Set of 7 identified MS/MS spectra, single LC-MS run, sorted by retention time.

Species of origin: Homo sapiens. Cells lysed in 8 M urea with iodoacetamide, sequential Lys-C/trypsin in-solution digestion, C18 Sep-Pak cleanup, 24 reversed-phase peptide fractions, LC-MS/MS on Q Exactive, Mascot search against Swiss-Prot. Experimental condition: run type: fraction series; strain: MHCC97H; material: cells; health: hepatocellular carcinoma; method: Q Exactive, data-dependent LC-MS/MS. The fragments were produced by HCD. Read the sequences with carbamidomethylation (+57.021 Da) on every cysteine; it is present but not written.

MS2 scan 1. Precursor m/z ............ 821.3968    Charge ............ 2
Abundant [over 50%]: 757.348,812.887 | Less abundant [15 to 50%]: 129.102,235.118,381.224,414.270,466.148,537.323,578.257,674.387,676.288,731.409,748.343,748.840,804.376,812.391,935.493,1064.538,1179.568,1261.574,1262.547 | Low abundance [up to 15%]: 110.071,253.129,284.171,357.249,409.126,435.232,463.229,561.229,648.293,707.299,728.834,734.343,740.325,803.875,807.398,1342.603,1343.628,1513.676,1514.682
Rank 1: KGNYDEGFGHRPHK
Est. probability: 99%
Alternative assignments: none
Interpreted peaks:
y2 +HK	284.171
y3 +P	381.224
y4 +R	537.323
y5 +H	674.387
y6 +G	731.409
y8 +GF	935.493
y9 +E	1064.538
y10 +D	1179.568
y12(2+) +NY	728.834
y13 +G	1513.676
y13(2+)	757.348
b4	463.229
b5 +D	578.257
b6 +E	707.299
b11	1261.574
b13(2+) +PH	748.343
y1-H2O	129.102
y13-NH3(2+)	748.840
b5-NH3	561.229
a4	435.232
prec-H2O(2+)	812.391
prec-NH3(2+)	812.887
internal PH	235.118
H immonium	110.071
y13 iso1	1514.682

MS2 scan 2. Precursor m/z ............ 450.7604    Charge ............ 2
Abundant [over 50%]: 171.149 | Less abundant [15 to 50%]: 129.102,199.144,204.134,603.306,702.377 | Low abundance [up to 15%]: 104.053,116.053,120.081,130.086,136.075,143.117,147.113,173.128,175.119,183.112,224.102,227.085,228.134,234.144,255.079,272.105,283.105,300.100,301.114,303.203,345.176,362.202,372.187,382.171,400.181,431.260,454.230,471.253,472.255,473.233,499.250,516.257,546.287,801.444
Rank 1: VVVGN(deam)GAVGK
Est. probability: 99%
Alternative assignments: none
Interpreted peaks:
y1 +K	147.113
y2 +G	204.134
y3 +V	303.203
y5 +GA	431.260
y6 +N(deam)	546.287
y7 +G	603.306
y8 +V	702.377
y9 +V	801.444
b2 +VV	199.144
y1-H2O	129.102
y1-NH3	130.086
a2	171.149
internal GAV	228.134
internal GN(deam)GA	301.114

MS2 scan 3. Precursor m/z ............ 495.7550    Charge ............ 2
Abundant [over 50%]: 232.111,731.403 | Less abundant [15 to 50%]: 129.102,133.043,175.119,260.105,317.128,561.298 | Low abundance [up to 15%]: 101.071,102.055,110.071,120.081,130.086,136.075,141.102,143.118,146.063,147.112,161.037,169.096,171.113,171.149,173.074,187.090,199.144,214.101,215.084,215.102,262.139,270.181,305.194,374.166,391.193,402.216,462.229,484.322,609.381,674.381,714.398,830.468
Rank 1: CVGIVASER
Est. probability: 99%
Alternative assignments: none
Interpreted peaks:
y1 +R	175.119
y3 +SE	391.193
y4 +A	462.229
y5 +V	561.298
y6 +I	674.381
y7 +G	731.403
y8 +V	830.468
b2 +CV	260.105
b3 +G	317.128
y3-NH3	374.166
a1	133.043
a2	232.111
internal GI-CO	143.118
internal GI	171.113
internal VGI	270.181
E immonium	102.055

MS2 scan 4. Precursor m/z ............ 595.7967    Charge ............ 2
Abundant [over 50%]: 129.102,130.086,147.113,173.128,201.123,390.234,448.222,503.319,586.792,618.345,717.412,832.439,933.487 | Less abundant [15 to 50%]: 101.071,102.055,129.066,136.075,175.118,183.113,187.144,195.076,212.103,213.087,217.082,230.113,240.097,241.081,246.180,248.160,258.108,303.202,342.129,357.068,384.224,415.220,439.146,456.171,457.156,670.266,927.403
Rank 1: QETDVDLSGVK
Est. probability: 99%
Alternative assignments: none
Interpreted peaks:
y1 +K	147.113
y2 +V	246.180
y3 +G	303.202
y4 +S	390.234
y5 +L	503.319
y6 +D	618.345
y7 +V	717.412
y8 +D	832.439
y9 +T	933.487
b2 +QE	258.108
y1-H2O	129.102
y1-NH3	130.086
b2-H2O	240.097
b2-NH3	241.081
b3-NH3	342.129
b4-H2O	456.171
b4-NH3	457.156
b6-H2O	670.266
b9-H2O	927.403
a1	101.071
a2	230.113
prec-H2O(2+)	586.792
internal LS-CO	173.128
internal LS-H2O	183.113
internal LS	201.123
internal TD	217.082
internal VDLS	415.220
E immonium	102.055

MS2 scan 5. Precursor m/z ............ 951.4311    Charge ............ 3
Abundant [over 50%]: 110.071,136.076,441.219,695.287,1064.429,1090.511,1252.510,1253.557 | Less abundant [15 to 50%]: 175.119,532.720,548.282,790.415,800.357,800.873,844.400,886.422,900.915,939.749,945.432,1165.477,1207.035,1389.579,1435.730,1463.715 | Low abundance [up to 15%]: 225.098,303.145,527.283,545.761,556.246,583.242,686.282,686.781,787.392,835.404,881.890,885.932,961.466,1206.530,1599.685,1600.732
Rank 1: YRLDLEGNEYPIHSTPNCHDHER
Est. probability: 99%
Alternative assignments: none
Interpreted peaks:
y1 +R	175.119
y3 +HE	441.219
y4 +D	556.246
y8	1064.429
y8(2+)	532.720
y9 +T	1165.477
y9(2+)	583.242
y10 +S	1252.510
y11 +H	1389.579
y11(2+)	695.287
y13(2+) +PI	800.357
y14(2+) +Y	881.890
b4	548.282
b6 +LE	790.415
b8 +GN	961.466
b9 +E	1090.511
b9(2+)	545.761
b12 +YPI	1463.715
b14(2+) +HS	844.400
b20(2+)	1206.530
y11-H2O(2+)	686.282
y11-NH3(2+)	686.781
b2-NH3	303.145
b14-H2O(2+)	835.404
b15-H2O(2+)	885.932
b15-NH3(2+)	886.422
prec-H2O(3+)	945.432
internal HS	225.098
H immonium	110.071
Y immonium	136.076
b20(2+) iso1	1207.035

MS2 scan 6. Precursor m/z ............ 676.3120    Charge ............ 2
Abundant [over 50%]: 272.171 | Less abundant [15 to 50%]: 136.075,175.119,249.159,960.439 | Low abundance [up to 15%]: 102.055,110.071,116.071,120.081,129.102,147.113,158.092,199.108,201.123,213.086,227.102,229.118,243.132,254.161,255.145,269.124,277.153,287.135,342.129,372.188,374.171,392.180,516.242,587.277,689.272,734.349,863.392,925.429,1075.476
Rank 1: YIDPEFAEDPR
Est. probability: 99%
Alternative assignments: none
Interpreted peaks:
y1 +R	175.119
y2 +P	272.171
y4 +ED	516.242
y5 +A	587.277
y6 +F	734.349
y7 +E	863.392
y8 +P	960.439
y9 +D	1075.476
b2 +YI	277.153
b3 +D	392.180
y1-NH3	158.092
y2-H2O	254.161
y2-NH3	255.145
b3-H2O	374.171
a2	249.159
internal PE-CO	199.108
internal ID-CO	201.123
internal DP	213.086
internal PE	227.102
internal ID	229.118
internal DPE	342.129
internal PEFAED	689.272
E immonium	102.055
F immonium	120.081
Y immonium	136.075

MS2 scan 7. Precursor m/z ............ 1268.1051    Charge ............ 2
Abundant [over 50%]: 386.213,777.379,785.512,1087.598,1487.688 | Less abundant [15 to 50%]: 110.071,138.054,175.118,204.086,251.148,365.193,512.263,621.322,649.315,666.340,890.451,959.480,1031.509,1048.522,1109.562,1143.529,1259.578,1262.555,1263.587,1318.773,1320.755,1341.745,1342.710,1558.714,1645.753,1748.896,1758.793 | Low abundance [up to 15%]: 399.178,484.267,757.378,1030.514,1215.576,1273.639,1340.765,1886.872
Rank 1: LHNFHQLSAPQPCFTFSHPNR
Est. probability: 99%
Alternative assignments: none
Interpreted peaks:
y1 +R	175.118
y3 +PN	386.213
y6 +FSH	757.378
y10	1262.555
y12 +PQ	1487.688
y13 +A	1558.714
y14 +S	1645.753
y16 +QL	1886.872
b2 +LH	251.148
b3 +N	365.193
b4 +F	512.263
b5 +H	649.315
b6 +Q	777.379
b7 +L	890.451
b9 +SA	1048.522
b11 +PQ	1273.639
b8-H2O	959.480
b9-H2O	1030.514
b9-NH3	1031.509
a4	484.267
a5	621.322
prec-NH3(2+)	1259.578
internal HNF	399.178
H immonium	110.071